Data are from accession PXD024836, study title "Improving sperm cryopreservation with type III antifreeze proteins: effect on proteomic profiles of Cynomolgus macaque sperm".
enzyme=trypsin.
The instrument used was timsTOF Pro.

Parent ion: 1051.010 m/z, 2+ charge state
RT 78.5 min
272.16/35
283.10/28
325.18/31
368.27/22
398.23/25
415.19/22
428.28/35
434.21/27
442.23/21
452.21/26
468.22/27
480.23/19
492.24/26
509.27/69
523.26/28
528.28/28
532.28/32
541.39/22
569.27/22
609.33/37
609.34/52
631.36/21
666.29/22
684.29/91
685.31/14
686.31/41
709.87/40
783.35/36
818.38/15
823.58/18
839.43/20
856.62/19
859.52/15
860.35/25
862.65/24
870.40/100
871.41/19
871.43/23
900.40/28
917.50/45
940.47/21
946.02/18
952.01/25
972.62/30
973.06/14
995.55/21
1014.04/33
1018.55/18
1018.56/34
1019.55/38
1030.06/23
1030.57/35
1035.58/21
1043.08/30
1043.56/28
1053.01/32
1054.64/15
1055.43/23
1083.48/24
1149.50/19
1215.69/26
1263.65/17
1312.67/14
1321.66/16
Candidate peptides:
1. (-18.01)-EIGWTDVGGWTGQGGSILGTK, 40%
2. none of these, 60%
Peak assignments:
b(6)+: 684.29
y(10)+: 917.50
b(7)+: 783.35
b(4)+: 468.22
b(10)+: 1083.48
b(5)+: 569.27
b(6)-H2O+: 666.29
y(11)+: 1018.55